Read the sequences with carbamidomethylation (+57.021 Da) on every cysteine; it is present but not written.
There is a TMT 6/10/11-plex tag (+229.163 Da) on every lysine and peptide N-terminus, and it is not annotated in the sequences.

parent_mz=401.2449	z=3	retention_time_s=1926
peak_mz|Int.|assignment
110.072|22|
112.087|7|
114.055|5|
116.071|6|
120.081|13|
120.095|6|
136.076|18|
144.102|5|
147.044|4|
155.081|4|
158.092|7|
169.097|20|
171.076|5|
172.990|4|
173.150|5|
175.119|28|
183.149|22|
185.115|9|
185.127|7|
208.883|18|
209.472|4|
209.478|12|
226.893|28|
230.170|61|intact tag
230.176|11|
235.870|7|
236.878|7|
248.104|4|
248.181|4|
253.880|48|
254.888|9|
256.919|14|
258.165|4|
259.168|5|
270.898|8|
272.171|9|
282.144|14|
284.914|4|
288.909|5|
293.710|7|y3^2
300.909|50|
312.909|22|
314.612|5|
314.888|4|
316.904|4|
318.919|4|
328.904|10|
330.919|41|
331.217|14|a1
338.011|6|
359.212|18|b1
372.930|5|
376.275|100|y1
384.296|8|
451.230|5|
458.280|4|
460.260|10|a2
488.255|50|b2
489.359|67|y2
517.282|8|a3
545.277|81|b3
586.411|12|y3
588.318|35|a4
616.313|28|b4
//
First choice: EEGAPLK
Certainty: 98%
Alternatives: none
Mods: only the fixed ones | Share of listed intensity explained: 46% | Bonds covered: 6 of 6 | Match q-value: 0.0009 | Source protein: Polyhomeotic-like protein 2 (PHC2, Q8IXK0) | Residues: 633-639 | Taxon: Homo sapiens | Order taken from the database: none

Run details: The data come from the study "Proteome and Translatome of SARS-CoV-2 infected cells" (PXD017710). The biological material was derived from Homo sapiens. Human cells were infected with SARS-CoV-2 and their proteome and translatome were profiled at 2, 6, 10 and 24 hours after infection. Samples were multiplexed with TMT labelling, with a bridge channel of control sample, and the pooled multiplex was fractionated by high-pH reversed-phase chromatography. The sample: run type: fraction series; material: cells; fraction: 2. Proteins were digested with trypsin. Run on Q Exactive HF, fragmented with HCD.